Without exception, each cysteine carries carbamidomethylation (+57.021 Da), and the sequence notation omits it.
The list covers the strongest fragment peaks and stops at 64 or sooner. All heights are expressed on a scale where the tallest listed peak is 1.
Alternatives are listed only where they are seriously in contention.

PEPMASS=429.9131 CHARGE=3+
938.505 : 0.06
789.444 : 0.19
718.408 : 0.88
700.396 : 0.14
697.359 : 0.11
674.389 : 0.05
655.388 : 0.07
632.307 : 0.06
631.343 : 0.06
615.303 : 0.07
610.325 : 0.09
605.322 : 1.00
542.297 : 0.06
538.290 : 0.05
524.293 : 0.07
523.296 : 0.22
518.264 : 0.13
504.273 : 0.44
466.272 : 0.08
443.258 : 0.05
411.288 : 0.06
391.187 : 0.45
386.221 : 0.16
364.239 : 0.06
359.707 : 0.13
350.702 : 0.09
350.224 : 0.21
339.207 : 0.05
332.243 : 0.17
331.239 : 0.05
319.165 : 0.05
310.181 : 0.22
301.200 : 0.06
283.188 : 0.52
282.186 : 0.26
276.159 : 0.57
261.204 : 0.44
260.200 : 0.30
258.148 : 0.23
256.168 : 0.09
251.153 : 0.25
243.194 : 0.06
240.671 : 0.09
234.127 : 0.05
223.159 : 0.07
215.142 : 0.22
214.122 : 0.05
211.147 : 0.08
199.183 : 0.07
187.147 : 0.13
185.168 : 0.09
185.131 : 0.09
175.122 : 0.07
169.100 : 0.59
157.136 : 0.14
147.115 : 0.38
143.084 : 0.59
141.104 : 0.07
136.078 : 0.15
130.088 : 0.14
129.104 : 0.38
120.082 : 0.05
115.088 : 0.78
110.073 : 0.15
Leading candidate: VLHIQSSGGVYK
Conf.: 99%
Competing matches: n/a
Modifications: none
Elemental formula: C58H94N16O17
Theoretical neutral mass: 1286.6983 Da
Precursor mass error: +14.9 ppm
Cleavages seen: 8 of 11
Measured neutral mass: 1286.717 Da
Explained peaks: 110.07 imm(H); 129.10 y1-H2O; 130.09 y1-NH3; 136.08 imm(Y); 147.12 y1; 185.17 a2; 310.18 y2; 350.22 b3; 466.27 y4; 523.30 y5; 538.29 y10++; 610.33 y6; 697.36 y7; 938.51 y9
Further peaks fit a co-eluting peptide: AALTIDEK [z=2] - 143.08 b2; 256.17 b3; 276.16 y2; 391.19 y3; 504.27 y4; 605.32 y5; 718.41 y6; 789.44 y7

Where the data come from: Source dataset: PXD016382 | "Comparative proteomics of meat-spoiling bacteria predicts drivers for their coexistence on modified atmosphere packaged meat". Recorded for this sample: material: bacterial cells; medium: meat simulation medium; time: exponential growth phase. Digestion protease: trypsin. MS2 spectra: HCD, acquired on Q Exactive HF-X.